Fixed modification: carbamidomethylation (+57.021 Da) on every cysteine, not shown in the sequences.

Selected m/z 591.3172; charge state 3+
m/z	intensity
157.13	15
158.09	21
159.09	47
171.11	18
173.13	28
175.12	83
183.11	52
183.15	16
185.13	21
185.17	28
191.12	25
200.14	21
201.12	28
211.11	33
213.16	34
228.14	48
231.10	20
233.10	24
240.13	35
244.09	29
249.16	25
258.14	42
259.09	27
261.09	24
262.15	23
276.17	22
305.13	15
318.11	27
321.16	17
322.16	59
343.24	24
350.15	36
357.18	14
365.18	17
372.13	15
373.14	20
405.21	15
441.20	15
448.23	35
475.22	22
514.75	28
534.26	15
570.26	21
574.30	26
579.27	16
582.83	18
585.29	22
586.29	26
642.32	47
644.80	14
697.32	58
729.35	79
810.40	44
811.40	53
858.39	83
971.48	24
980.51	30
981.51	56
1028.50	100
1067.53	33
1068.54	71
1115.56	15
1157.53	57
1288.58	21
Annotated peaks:
m/z 1028.50: y9+
m/z 175.12: y1+
m/z 642.32: y12++
m/z 213.16: b2+
m/z 514.75: y9++
m/z 185.17: a2+
m/z 971.48: y8+
m/z 585.29: y11-NH3++
m/z 158.09: y1-NH3+
m/z 1115.56: y10+
Candidates, best first: {"LVLYPASGTQTTHLDR": "90%"}
Mods: none; Calculated monoisotopic mass: 1770.9264 Da; Precursor mass error: +1.9 ppm; Intensity explained: 19%; Bonds covered: 6 of 15; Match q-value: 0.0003; Protein: Uncharacterized protein (A0A8R1WKT7); Neutral mass: 1770.930 Da; Stretches of unproven order: L1-V2, L3-Y4, P5-A6, T9-D15

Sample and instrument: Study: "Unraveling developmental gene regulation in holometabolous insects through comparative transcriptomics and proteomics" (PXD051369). The analysed material came from Bombyx mori. Recorded for this sample: material: whole animal; time: pupa, day 3 post-pupation; stage: pupa. Digestion of the proteins employed trypsin. Spectra were acquired by HCD fragmentation; the instrument was Orbitrap Exploris 480.